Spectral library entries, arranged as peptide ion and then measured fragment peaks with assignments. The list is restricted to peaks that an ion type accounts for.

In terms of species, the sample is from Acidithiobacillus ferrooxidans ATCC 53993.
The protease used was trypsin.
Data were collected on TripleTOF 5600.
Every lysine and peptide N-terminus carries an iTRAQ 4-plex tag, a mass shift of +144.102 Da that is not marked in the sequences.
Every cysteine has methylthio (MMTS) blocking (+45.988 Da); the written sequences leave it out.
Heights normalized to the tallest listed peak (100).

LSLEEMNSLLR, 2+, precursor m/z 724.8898
[175.116] 31 = y1
[458.302] 26 = b3
[716.383] 45 = b5
[733.396] 27 = y6
[862.437] 46 = y7
[991.490] 47 = y8
[1104.582] 27 = y9
[1191.596] 100 = y10
Estimated confidence: firm

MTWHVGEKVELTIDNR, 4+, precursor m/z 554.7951
[110.074] 79 = immonium H
[175.121] 30 = y1
[248.153] 19 = a1
[276.155] 29 = b1
[289.164] 100 = y2
[377.191] 29 = b2
[459.268] 69 = internal-GEK
[517.271] 26 = y4
[535.277] 33 = a3
[558.336] 33 = internal-VGEK
[563.278] 22 = b3
[618.320] 21 = y5
[672.345] 74 = a4
[700.341] 19 = b4
[860.435] 35 = y7
[959.510] 20 = y8
Estimated confidence: firm

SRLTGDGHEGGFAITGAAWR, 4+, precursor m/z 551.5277
[159.090] 30 = immonium W
[175.122] 45 = y1
[344.177] 23 = y2-NH3
[388.238] 38 = b2
[432.236] 28 = y3
[547.282] 57 = precursor-NH3++++
[560.290] 53 = y5
[606.286] 37 = b11++
[644.303] 27 = y6-NH3
[661.335] 100 = y6
[774.419] 84 = b6
[831.428] 80 = b7
[968.489] 31 = b8
[1097.523] 27 = b9
[1154.553] 34 = b10
Estimated confidence: firm

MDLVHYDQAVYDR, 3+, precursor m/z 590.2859
[110.073] 69 = immonium H
[136.076] 24 = immonium Y
[175.120] 27 = y1
[276.147] 15 = b1
[315.130] 17 = internal-DQA
[391.176] 100 = b2
[453.214] 12 = y3
[476.266] 22 = a3
[504.261] 87 = b3
[509.743] 13 = b7++
[552.274] 17 = y4
[575.334] 12 = a4
[603.327] 62 = b4
[623.319] 24 = y5
[734.339] 24 = y6-NH3
[740.390] 11 = b5
[751.364] 42 = y6
[866.397] 34 = y7
[1029.463] 41 = y8
Estimated confidence: firm

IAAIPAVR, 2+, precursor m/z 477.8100
[145.111] 36 = whole tag
[175.121] 31 = y1
[230.199] 18 = a1
[256.166] 15 = internal-AAI
[258.194] 15 = b1
[329.234] 18 = b2
[349.224] 15 = y7++
[400.270] 53 = b3
[425.256] 37 = y4-NH3
[442.275] 45 = y4
[513.346] 25 = b4
[626.394] 27 = y6
[697.426] 100 = y7
Estimated confidence: firm

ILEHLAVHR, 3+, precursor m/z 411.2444
[110.073] 100 = immonium H
[145.111] 27 = whole tag
[158.094] 13 = y1-NH3
[175.121] 31 = y1
[230.201] 13 = a1
[258.196] 17 = b1
[295.149] 20 = y2-NH3
[308.175] 9 = internal-AVH
[312.181] 21 = y2
[371.279] 14 = b2
[394.225] 8 = y3-NH3
[472.316] 15 = a3
[482.280] 46 = y4
[500.314] 64 = b3
[595.362] 23 = y5
[637.379] 12 = b4
Estimated confidence: firm